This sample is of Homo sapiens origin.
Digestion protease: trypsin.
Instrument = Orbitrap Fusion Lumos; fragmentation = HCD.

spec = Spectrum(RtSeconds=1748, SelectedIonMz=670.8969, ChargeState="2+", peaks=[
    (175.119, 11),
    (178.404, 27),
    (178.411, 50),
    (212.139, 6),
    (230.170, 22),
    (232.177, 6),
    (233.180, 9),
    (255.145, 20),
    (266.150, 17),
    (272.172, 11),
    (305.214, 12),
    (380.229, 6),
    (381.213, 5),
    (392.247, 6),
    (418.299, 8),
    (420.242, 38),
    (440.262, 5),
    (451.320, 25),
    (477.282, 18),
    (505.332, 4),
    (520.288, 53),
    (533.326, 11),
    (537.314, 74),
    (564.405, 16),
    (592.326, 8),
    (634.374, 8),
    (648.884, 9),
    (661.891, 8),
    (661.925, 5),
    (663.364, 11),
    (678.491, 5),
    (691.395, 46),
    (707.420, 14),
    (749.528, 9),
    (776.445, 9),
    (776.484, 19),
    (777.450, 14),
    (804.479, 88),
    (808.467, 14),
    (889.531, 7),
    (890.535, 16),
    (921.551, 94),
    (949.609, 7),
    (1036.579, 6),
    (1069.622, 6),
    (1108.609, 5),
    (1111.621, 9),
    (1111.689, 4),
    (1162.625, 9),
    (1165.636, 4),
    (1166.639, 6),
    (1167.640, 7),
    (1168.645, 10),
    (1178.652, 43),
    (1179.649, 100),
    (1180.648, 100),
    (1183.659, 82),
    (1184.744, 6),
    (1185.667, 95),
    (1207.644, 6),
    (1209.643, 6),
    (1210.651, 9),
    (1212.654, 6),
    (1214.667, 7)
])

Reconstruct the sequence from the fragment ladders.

Precursor (2+) at m/z 670.8969: neutral mass 1339.779 Da.

Here is the y series, read from the C-terminus and starting from water plus a proton (19.018):
y1 175.119: +156.101 = R
y2 272.172: +97.053 = P
y4 440.262: +168.090 = possibly A + P (order not shown)
y5 537.314: +97.052 = P
y7 707.420: +170.106 = possibly A + V, or G + L/I (order not shown)
y8 808.467: +101.047 = T
y9 921.551: +113.084 = L/I
Spacing between the final y ion and MH+: 419.24 = D with the terminal +304.21

b ladder, starting at 1.007 for a proton, read from the N-terminus:
b1 420.242: +419.235 = D with the terminal +304.21
b2 533.326: +113.084 = L/I
b3 634.374: +101.048 = T
b4 691.395: +57.021 = G
b5 804.479: +113.084 = L/I
b 1069.622: +265.143 = residues not identified by this step
From the last b ion to the whole peptide (MH+ - H2O): 253.15 = possibly P + R (order not shown)

What the steps support is [+304.2071]-DLTGLP{168.090}PR; they leave the rest open. Each L may be isoleucine.

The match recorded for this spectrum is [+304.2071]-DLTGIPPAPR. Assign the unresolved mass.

Gap 168.090 -> PA (168.090)
The peptide's calculated mass is 1339.778 Da.

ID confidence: 0.99
Peaks accounted for:
175.119	y1+
272.172	y2+
440.262	y4+
537.314	y5+
707.420	y7+
808.467	y8+
921.551	y9+
420.242	b1+
533.326	b2+
634.374	b3+
691.395	b4+
804.479	b5+
1069.622	b8+
255.145	y2-NH3+
520.288	y5-NH3+
392.247	a1+
505.332	a2+
776.484	a5+
661.891	precursor-H2O++
266.150	int PPA
305.214	cleaved tag